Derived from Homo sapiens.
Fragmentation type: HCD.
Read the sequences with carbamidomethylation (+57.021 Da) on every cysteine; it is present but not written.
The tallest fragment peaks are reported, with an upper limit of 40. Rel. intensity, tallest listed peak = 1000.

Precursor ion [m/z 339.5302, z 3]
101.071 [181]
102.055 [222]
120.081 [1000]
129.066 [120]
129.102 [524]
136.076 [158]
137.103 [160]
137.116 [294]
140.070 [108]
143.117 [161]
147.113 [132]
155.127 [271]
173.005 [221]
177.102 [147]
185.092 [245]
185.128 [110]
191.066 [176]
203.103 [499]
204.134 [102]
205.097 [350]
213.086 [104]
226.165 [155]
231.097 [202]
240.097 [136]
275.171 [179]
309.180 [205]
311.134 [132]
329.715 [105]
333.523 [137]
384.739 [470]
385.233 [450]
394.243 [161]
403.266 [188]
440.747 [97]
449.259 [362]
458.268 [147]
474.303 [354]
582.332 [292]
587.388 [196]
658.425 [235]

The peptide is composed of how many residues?
Number of residues: 10.

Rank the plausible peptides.
TEQALAKAGK, near certain, 99%

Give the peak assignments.
101.071 → Q immonium
102.055 → E immonium
129.102 → y1-H2O
147.113 → y1
203.103 → a2
204.134 → y2
213.086 → b2-H2O
231.097 → b2
275.171 → y3
329.715 → y7^2
333.523 → precursor-H2O^3
385.233 → y8-NH3^2
403.266 → y4
449.259 → y9-H2O^2
458.268 → y9^2
474.303 → y5
587.388 → y6
658.425 → y7

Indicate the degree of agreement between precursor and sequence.
The calculated m/z comes out at 339.5293, for an error of +2.5 ppm.

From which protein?
Extracellular glycoprotein lacritin (LACRT, Q9GZZ8), residues 95 to 104.